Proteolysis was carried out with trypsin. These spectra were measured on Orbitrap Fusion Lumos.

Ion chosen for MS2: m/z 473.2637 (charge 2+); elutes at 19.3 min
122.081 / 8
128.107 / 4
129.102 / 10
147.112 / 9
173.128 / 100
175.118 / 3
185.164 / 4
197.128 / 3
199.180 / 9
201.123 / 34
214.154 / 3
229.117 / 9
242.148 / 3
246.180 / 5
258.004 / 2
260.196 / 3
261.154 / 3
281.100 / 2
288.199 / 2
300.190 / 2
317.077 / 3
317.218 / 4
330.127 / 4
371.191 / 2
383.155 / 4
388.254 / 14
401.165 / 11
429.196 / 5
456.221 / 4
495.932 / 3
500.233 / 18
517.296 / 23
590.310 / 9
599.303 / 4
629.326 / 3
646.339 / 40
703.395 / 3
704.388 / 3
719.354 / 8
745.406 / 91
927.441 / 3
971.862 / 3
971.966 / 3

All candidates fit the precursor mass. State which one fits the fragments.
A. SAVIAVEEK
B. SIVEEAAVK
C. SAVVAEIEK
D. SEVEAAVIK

B, i.e. SIVEEAAVK.

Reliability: 0.99
Labelled peaks:
147.112,y1
246.180,y2
317.218,y3
388.254,y4
517.296,y5
646.339,y6
745.406,y7
201.123,b2
300.190,b3
129.102,y1-H2O
173.128,a2
229.117,int. VE
242.148,int. AAV
330.127,int. EEA
371.191,int. EAAV
401.165,int. EEAA
429.196,int. VEEA